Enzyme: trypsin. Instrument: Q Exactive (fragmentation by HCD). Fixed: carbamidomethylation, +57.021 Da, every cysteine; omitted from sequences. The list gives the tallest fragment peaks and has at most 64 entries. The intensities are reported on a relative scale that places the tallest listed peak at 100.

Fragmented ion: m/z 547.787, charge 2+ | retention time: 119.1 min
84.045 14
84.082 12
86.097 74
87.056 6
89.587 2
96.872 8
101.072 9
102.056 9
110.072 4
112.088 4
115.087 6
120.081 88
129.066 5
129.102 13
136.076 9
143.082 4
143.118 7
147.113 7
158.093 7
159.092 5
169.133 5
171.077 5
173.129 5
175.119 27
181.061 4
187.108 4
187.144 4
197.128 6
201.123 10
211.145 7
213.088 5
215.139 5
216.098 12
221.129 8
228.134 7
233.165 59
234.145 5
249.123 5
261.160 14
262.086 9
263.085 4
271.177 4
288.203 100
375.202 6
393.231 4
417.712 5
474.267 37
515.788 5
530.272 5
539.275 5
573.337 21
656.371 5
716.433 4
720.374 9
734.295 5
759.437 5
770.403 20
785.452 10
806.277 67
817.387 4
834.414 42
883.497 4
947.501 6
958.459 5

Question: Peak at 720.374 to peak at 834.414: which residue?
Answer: That is a gap of 114.040, so it matches asparagine (N) (residue mass 114.043).

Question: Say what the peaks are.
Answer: 175.119 (y1+ +R); 474.267 (y4+ +GLE); 573.337 (y5+ +V); 720.374 (y6+ +M(+15.99)); 834.414 (y7+ +N); 417.712 (y7++); 947.501 (y8+ +L); 261.160 (b2+ +FL); 375.202 (b3+ +N); 158.093 (y1-NH3+); 656.371 (y6-CH4SO+); 817.387 (y7-NH3+); 883.497 (y8-CH4SO+); 233.165 (a2+); 515.788 (precursor-CH4SO++); 539.275 (precursor-NH3++); 228.134 (internal-LN); 262.086 (internal-NM(+15.99)); 84.045 (imm. E-H2O); 86.097 (imm. L/I); 87.056 (imm. N); 102.056 (imm. E); 112.088 (imm. R-NH3); 120.081 (imm. F)

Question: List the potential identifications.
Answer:
  FLNM(+15.99)VGLER (prob. 0.95)

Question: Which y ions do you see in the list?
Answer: y1, y4, y5, y6, y7 and y8.

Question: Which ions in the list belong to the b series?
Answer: b2 and b3.

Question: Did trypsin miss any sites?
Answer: No.

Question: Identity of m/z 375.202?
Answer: m/z 375.202 corresponds to b3+, i.e. the first 3 residues (FLN), charge 1+.